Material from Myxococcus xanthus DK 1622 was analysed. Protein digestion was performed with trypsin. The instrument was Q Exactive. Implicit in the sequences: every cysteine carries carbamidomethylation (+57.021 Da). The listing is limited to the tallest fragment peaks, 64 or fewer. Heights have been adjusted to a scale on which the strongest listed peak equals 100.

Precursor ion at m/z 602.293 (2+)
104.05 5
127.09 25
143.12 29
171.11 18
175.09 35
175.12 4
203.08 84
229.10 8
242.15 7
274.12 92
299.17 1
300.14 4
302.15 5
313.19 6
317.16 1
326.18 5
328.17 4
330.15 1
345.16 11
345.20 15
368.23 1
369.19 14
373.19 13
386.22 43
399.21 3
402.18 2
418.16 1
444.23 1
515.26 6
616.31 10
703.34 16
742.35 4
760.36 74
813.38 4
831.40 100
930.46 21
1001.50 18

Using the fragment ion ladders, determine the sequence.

The neutral mass calculated from the precursor m/z 602.293 and charge 2+ is 1202.571 Da.

Stepping through the y ions from the C-terminus, beginning from water plus a proton (19.018):
y1 175.12: +156.10 = R
y(n) 386.22: +211.10 = a gap consistent with N + P
y(n) 515.26: +129.04 = E
y(n) 616.31: +101.05 = T
y(n) 703.34: +87.03 = S
y(n) 760.36: +57.02 = G
y(n) 831.40: +71.04 = A
y(n) 930.46: +99.06 = V
y(n) 1001.50: +71.04 = A
MH+ - last y ion: 202.08 = a gap consistent with A + M, or D + S, or T + T

b-ion ladder, read starting at the N-terminus, from a single proton (1.007):
b2 203.08: +202.07 = a gap consistent with A + M, or D + S
b3 274.12: +71.04 = A
b4 373.19: +99.07 = V
b5 444.23: +71.04 = A

Partial sequence: [202.07]AVAGSTE[211.10]R.

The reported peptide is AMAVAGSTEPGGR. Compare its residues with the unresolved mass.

AM weighs 202.078, for the gap of 202.07.
PGG weighs 211.096, for the gap of 211.10.
Peptide mass: 1202.571 Da (calculated).

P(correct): 0.99
Annotated peaks: 175.12: y1, 386.22: y4, 515.26: y5, 616.31: y6, 703.34: y7, 760.36: y8, 831.40: y9, 930.46: y10, 1001.50: y11, 203.08: b2, 274.12: b3, 373.19: b4, 444.23: b5, 369.19: y4-NH3, 742.35: y8-H2O, 813.38: y9-H2O, 175.09: a2, 345.20: a4, 143.12: internal AV-CO, 171.11: internal AV, 242.15: internal AVA, 299.17: internal AVAG, 302.15: internal MAV, 104.05: immonium M